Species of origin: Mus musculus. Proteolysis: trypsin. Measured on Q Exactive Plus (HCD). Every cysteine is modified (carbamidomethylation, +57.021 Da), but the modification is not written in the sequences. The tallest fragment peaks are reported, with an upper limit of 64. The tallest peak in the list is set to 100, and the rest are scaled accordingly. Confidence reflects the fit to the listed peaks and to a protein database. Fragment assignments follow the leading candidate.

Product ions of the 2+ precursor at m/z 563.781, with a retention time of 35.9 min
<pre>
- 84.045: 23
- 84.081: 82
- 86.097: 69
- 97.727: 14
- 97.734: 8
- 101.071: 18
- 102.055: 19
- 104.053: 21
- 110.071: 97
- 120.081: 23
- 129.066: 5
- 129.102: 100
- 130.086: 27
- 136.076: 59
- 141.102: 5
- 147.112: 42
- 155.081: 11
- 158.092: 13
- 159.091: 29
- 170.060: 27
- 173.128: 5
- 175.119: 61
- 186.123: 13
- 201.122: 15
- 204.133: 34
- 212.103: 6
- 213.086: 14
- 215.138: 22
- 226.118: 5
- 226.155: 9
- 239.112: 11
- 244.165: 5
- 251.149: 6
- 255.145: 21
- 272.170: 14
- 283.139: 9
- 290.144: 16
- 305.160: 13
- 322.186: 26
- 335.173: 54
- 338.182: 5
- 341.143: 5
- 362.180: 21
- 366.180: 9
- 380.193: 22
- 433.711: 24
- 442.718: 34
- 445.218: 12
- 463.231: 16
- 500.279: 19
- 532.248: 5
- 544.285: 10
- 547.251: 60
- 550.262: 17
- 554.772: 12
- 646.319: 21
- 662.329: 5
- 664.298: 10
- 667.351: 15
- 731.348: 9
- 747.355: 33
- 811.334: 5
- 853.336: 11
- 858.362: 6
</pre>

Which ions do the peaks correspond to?
| m/z | ion |
|---|---|
| 147.112 | y1 |
| 204.133 | y2 |
| 335.173 | y3 |
| 547.251 | y5 |
| 646.319 | y6 |
| 442.718 | y8(2+) |
| 380.193 | b3 |
| 129.102 | y1-18 |
| 130.086 | y1-17 |
| 186.123 | y2-18 |
| 433.711 | y8-18(2+) |
| 362.180 | b3-18 |
| 463.231 | b4-18 |
| 102.055 | a1 |
| 215.138 | a2 |
| 554.772 | parent-18(2+) |
| 173.128 | int. TV-28 |
| 201.122 | int. TV |
| 213.086 | int. PD |
| 239.112 | int. HT |
| 251.149 | int. IH |
| 338.182 | int. HTV |
| 84.045 | imm(E-18) |
| 84.081 | imm(K-17) |
| 86.097 | imm(L/I) |
| 104.053 | imm(M) |
| 110.071 | imm(H) |

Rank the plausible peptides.
- EIHTVPDMGK - confident

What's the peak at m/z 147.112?
That peak, m/z 147.112, is y1: the last residue (K), charge 1+.

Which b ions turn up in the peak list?
b3.